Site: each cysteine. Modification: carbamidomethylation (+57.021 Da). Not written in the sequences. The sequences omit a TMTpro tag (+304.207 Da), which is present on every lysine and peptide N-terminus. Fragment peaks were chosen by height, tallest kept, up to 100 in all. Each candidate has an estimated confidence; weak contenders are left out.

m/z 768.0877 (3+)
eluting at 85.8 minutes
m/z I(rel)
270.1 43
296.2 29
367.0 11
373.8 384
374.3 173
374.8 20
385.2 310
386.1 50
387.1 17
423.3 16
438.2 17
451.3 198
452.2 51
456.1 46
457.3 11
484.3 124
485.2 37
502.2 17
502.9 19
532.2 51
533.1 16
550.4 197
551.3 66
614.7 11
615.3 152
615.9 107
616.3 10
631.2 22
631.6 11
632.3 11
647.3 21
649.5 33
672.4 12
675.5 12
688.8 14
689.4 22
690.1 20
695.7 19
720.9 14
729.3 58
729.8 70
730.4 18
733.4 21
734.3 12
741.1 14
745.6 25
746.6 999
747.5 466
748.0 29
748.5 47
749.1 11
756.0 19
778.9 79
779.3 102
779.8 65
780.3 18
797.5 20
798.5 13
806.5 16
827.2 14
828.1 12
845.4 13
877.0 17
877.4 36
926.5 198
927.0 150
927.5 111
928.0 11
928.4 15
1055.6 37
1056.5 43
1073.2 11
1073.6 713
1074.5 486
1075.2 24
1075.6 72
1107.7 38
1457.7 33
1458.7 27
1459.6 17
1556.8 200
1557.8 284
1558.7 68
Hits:
* LSEYEFPGDDVPVVK: 0.99
Mods: only the fixed ones; Chemical formula: C94[13C]14H166N18[15N]4O32; Monoisotopic mass: 2301.2390 Da; Explained intensity: 64%; Bonds covered: 7 of 14; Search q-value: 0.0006; From protein: Elongation factor Tu (tuf, A0A291QDM5); Protein's organism: Streptomyces formicae; Order not fixed by the main ion series: L1-E5, P7-D10
Labelled peaks:
m/z 451.3: y(1)
m/z 550.4: y(2)
m/z 649.5: y(3)
m/z 746.6: y(4)
m/z 373.8: y(4) 2+
m/z 615.3: y(9) 2+
m/z 926.5: b(5)
m/z 1073.6: b(6)
m/z 1457.7: b(10)
m/z 729.8: b(10) 2+
m/z 1556.8: b(11)
m/z 779.3: b(11) 2+
m/z 927.0: b(14) 2+
m/z 1055.6: b(6)-H2O
m/z 452.2: y(1) M+1
m/z 551.3: y(2) M+1
m/z 747.5: y(4) M+1
m/z 1074.5: b(6) M+1
m/z 1458.7: b(10) M+1

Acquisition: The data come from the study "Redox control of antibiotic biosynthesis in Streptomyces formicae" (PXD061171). organism=Streptomyces formicae. Sample conditions: material: whole-cell biomass; medium: SFM agar; time: 5 days growth. The peptides come from proteins digested with trypsin. Fragmentation by CID; spectra measured on Orbitrap Eclipse. Low-resolution MS/MS; allow 0.5 m/z on fragment masses.